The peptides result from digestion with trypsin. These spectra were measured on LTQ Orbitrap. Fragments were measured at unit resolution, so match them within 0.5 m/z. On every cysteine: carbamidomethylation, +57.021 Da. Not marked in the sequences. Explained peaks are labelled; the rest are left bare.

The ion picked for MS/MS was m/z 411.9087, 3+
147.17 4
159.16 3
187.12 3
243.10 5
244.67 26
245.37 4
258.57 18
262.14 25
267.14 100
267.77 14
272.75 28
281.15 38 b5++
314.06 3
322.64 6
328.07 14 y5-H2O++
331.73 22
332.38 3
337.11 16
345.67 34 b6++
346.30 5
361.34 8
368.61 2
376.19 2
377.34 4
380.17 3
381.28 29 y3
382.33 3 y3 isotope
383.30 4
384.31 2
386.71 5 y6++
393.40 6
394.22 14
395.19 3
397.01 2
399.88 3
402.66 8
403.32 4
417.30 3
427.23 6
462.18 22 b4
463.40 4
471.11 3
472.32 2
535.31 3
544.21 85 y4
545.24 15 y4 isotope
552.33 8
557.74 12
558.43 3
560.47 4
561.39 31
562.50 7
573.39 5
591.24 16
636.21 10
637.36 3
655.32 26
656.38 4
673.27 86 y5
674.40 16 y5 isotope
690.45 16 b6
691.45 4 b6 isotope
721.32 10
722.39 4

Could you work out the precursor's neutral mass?
Applying (m/z − 1.00728) × 3 yields 1232.704 Da.

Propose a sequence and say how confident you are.
#1 LK(+6.02)DVVEYLDK(+6.02) (secure, 99%)

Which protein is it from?
26S proteasome regulatory subunit RPN8 (RPN8, Q08723), residues 204 to 213.

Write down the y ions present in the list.
y3, y4, y5 and y6.

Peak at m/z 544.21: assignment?
m/z 544.21 is due to y4, that is, the last 4 residues (YLDK), charge 1+.

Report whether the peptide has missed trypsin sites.
No site was missed.